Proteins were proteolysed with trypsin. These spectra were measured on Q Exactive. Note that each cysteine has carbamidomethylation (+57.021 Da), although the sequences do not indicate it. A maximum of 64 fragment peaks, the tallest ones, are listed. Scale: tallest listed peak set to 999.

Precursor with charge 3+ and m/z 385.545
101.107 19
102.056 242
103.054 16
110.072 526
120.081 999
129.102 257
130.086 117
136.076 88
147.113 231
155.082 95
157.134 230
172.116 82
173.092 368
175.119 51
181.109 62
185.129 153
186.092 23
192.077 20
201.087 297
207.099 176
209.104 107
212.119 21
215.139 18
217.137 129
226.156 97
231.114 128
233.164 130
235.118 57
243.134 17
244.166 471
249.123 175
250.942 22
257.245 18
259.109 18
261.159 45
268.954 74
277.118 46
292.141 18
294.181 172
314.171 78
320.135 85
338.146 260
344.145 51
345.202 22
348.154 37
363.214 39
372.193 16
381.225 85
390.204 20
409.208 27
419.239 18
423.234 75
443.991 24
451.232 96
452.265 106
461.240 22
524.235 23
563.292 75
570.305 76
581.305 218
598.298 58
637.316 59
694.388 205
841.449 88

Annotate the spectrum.
mz,ion
101.107,Imm-K
102.056,Imm-E
110.072,Imm-H
120.081,Imm-F
129.102,y1-H2O
130.086,y1-NH3
147.113,y1
157.134,a2
173.092,internal AE-CO
181.109,internal AH-CO
185.129,b2
201.087,internal AE
209.104,internal AH
215.139,internal LE-CO
226.156,y2-H2O
233.164,internal FL-CO
235.118,internal HP
243.134,internal LE
244.166,y2
249.123,internal EF-CO
259.109,internal EF-H2O
261.159,internal FL
277.118,internal EF
314.171,b3
320.135,internal EAH-H2O
338.146,internal EAH
348.154,internal AEF
363.214,y3-H2O
372.193,internal EFL-H2O
381.225,y3
390.204,internal EFL
451.232,internal LEAH
452.265,y4
461.240,b4
563.292,y5-H2O
581.305,y5
694.388,y6
841.449,y7

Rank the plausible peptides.
IAEFLEAHPK - almost certain